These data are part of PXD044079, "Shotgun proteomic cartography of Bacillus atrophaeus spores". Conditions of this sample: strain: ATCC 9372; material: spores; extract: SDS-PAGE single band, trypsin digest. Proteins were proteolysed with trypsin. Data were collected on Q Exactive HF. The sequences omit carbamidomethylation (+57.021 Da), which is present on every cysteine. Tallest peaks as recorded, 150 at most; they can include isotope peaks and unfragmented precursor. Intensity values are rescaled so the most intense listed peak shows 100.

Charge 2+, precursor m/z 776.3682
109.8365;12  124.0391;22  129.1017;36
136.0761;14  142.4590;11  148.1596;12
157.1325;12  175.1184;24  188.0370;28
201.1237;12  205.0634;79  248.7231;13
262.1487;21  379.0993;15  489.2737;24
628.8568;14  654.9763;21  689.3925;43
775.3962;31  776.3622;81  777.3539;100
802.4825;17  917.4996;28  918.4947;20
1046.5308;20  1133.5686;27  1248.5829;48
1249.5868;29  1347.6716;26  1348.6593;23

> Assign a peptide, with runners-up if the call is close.
GM(+15.99)VDSEDLSLNISR
Posterior probability: 99%

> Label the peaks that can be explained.
175.1184 = y1 | 201.1237 = int(LS) | 205.0634 = b2 | 262.1487 = y2 | 489.2737 = y4 | 689.3925 = y6 | 776.3622 = precursor++ | 802.4825 = y7 | 917.4996 = y8 | 918.4947 = y8 13C | 1046.5308 = y9 | 1133.5686 = y10 | 1248.5829 = y11 | 1249.5868 = y11 13C | 1347.6716 = y12

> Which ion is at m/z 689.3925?
The peak at m/z 689.3925 is the ion y6, which here means the last 6 residues (SLNISR), charge 1+.

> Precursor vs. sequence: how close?
-1.8 ppm, based on a calculated m/z of 776.3696.

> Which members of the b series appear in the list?
b2.

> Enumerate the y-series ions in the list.
y1, y2, y4, y6, y7, y8, y9, y10, y11 and y12.